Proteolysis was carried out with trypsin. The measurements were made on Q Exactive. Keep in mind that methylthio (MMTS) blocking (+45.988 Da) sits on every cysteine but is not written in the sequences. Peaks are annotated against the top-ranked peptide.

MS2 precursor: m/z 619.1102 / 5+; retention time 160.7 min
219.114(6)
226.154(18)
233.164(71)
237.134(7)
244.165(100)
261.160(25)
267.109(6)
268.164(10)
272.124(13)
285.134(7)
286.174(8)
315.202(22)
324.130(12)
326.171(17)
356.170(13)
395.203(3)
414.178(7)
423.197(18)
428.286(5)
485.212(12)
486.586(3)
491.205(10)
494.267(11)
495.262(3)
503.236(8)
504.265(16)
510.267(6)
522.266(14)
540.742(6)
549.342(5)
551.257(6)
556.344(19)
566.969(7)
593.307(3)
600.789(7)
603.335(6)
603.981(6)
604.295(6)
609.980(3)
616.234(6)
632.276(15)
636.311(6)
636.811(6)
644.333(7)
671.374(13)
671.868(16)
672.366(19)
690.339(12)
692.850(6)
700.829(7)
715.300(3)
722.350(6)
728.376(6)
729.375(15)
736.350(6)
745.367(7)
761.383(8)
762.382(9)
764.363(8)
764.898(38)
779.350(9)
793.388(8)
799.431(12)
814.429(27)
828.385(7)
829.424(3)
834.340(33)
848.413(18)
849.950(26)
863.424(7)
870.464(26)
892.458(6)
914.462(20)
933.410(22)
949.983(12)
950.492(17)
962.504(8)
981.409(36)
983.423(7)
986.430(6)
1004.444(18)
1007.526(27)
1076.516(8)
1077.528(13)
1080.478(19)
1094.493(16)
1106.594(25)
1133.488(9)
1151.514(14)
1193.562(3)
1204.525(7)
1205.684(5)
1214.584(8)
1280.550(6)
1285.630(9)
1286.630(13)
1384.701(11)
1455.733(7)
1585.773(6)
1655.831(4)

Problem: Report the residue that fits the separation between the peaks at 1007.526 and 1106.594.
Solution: Between the peaks lies a gap of 99.068, matching valine (V), for which the residue mass is 99.068.

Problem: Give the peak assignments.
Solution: {"244.165": "y2 +PK", "315.202": "y3 +A", "428.286": "y4 +L", "556.344": "y6 +GA", "671.374": "y7 +D", "799.431": "y8 +Q", "870.464": "y9 +A", "1007.526": "y10 +H", "504.265": "y10(2+)", "1106.594": "y11 +V", "603.335": "y12(2+) +V", "671.868": "y13(2+) +H", "729.375": "y14(2+) +D", "486.586": "y14(3+)", "764.898": "y15(2+) +A", "510.267": "y15(3+)", "814.429": "y16(2+) +V", "849.950": "y17(2+) +A", "566.969": "y17(3+)", "914.462": "y18(2+) +E", "609.980": "y18(3+)", "949.983": "y19(2+) +A", "261.160": "b2 +IF", "745.367": "b6", "1094.493": "b9 +FSD", "1193.562": "b10 +V", "226.154": "y2-18", "495.262": "y10-18(2+)", "233.164": "a2", "219.114": "internal-FA", "237.134": "internal-HV", "267.109": "internal-HE", "272.124": "internal-AEA", "285.134": "internal-FH", "324.130": "internal-ADH", "356.170": "internal-AFH", "414.178": "internal-FHE", "423.197": "internal-VADH", "485.212": "internal-AFHE", "503.236": "internal-FAFH", "672.366": "y13(2+) 13C", "950.492": "y19(2+) 13C"}

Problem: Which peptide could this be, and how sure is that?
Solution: IFAFHEFSDVAEAVADHVVHAQDGALAPK
Certainty: firm, 99%
Other contenders: none

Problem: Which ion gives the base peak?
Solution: m/z 244.165 represents y2, namely the last 2 residues (PK), charge 1+.

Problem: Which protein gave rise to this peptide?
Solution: 6-phosphogluconolactonase-like protein 2 (SOL2, P37262), residues 8 to 36.

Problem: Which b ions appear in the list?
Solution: b2, b6, b9 and b10.